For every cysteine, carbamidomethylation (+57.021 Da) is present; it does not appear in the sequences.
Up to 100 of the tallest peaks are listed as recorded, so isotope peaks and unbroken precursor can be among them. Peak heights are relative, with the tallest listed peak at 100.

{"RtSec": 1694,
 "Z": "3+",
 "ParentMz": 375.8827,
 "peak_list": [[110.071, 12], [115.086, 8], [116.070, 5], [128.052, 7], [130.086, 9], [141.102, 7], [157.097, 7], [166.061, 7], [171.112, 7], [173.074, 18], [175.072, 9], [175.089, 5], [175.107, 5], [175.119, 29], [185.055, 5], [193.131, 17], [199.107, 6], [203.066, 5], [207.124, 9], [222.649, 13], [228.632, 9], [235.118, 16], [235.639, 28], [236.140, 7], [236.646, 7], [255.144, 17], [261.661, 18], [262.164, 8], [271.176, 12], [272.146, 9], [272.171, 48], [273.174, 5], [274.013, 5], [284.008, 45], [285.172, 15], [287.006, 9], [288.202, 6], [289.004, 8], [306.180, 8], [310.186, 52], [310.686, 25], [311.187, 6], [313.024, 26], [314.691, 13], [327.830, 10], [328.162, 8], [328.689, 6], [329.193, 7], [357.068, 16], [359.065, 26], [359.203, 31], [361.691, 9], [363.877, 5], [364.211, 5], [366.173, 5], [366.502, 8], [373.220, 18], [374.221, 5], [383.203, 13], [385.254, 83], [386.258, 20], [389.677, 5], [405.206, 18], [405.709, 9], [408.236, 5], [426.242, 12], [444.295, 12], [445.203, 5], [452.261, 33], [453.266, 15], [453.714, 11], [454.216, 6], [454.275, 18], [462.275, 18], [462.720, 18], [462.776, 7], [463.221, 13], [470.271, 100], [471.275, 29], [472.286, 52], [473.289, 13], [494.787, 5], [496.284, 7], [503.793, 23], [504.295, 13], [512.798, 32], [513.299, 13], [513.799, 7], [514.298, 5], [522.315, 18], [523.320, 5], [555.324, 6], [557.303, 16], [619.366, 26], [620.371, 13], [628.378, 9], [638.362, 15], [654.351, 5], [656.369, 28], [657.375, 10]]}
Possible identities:
#1 TTRLPSPTPR, 0.99
Modifications: none
Calculated mass: 1124.6302 Da
Precursor mass error: -3.5 ppm
Matched intensity: 46%
Source protein: von Willebrand factor C and EGF domain-containing protein (VWCE, Q96DN2)
Position in protein: 315-324
Precursor neutral mass: 1124.626 Da
Ion assignments: 171.112 int PT-CO, 175.107 a2, 175.119 y1, 199.107 int PT, 235.639 y4++, 236.140 y4++ iso1, 236.646 b4++, 255.144 y2-NH3, 272.171 y2, 273.174 y2 iso1, 285.172 b5++, 328.689 b6++, 359.203 b3, 373.220 y3, 374.221 y3 iso1, 444.295 a4, 452.261 y4-H2O, 453.266 y4-H2O iso1, 454.275 b4-H2O, 462.275 y8++, 462.776 y8++ iso1, 470.271 y4, 471.275 y4 iso1, 472.286 b4, 473.289 b4 iso1, 503.793 y9-H2O++, 504.295 y9-H2O++ iso1, 512.798 y9++, 513.299 y9++ iso1, 513.799 y9++ iso2, 514.298 y9++ iso3, 557.303 y5, 628.378 a6, 638.362 b6-H2O, 654.351 y6, 656.369 b6, 657.375 b6 iso1

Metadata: The sample comes from Homo sapiens. Proteins were cut into peptides with trypsin. MS/MS fragmentation: HCD.